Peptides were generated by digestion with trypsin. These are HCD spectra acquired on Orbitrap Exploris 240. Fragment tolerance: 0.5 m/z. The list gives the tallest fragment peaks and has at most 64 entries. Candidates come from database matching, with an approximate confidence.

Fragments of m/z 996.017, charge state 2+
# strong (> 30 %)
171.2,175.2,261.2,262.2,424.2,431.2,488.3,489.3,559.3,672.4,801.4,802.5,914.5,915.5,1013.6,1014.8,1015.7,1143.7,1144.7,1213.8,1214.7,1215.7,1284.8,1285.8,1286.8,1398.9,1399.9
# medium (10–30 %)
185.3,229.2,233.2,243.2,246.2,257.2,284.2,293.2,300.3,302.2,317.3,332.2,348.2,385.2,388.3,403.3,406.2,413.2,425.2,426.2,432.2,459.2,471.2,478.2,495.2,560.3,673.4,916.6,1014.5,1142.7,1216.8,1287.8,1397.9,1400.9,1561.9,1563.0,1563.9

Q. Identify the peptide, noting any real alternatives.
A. AVMEYLAAEVLELAGNAAR
Estimated confidence: 99%

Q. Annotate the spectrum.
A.
* 175.2 = y1
* 246.2 = y2
* 317.3 = y3
* 488.3 = y5
* 559.3 = y6
* 672.4 = y7
* 801.4 = y8
* 914.5 = y9
* 1013.6 = y10
* 1142.7 = y11
* 1213.8 = y12
* 1284.8 = y13
* 1397.9 = y14
* 171.2 = b2
* 302.2 = b3
* 229.2 = y2-17
* 300.3 = y3-17
* 471.2 = y5-17
* 284.2 = b3-18
* 403.3 = a4
* 413.2 = b4-18 or y4-18
* 431.2 = b4 or y4
* 802.5 = y8 M+1
* 1014.5 = y10 M+1

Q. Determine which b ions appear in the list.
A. b2 and b3.